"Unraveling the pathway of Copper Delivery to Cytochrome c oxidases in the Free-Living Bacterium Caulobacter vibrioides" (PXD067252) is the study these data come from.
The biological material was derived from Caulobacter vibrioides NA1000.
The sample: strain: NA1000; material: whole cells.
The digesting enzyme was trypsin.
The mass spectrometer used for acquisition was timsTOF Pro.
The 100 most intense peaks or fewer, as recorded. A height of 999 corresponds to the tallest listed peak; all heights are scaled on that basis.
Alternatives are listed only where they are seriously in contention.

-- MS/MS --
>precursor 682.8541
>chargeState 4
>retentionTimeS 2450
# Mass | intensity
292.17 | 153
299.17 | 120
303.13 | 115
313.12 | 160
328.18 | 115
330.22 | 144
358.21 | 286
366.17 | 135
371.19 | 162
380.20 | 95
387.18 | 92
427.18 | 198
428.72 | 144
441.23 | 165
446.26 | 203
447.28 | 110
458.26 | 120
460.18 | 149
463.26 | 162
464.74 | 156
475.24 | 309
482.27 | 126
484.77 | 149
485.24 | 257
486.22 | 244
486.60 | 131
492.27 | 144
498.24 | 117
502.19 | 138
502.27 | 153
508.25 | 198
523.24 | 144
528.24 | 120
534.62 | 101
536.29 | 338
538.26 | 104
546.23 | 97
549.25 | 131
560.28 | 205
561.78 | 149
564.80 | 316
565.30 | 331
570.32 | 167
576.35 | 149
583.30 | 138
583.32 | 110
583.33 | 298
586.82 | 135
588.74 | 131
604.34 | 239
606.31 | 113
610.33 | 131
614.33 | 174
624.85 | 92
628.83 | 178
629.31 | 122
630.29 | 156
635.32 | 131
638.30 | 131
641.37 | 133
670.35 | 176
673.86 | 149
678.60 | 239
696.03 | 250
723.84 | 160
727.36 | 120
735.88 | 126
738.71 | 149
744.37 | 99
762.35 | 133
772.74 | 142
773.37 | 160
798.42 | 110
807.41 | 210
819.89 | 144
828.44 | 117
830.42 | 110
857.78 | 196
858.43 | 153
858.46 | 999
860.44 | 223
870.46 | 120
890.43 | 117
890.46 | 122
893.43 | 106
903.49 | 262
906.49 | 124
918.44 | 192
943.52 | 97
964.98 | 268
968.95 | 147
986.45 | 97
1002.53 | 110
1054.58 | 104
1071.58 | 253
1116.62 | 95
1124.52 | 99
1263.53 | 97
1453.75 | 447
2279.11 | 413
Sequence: GTGSLVEHHPLFPEGVNVGFAHIASR
Confidence in the match: probable, 90%
Lower-ranked matches: n/a
Chemical formula: C123H186N36O35; Share of listed intensity explained: 28%; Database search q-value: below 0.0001; Species: Caulobacter vibrioides
Peak identities:
- y5++, 292.17
- b4, 303.13
- int. PLF, 358.21
- b10++, 508.25
- y10++, 536.29
- b11++, 564.80
- b11++ isotope, 565.30
- y5, 583.33
- y12++, 614.33
- y13-NH3++, 670.35
- precursor-NH3++++, 678.60
- y20+++, 738.71
- y8, 858.46
- a9, 890.46
- b9, 918.44
- y10, 1071.58
- y14, 1453.75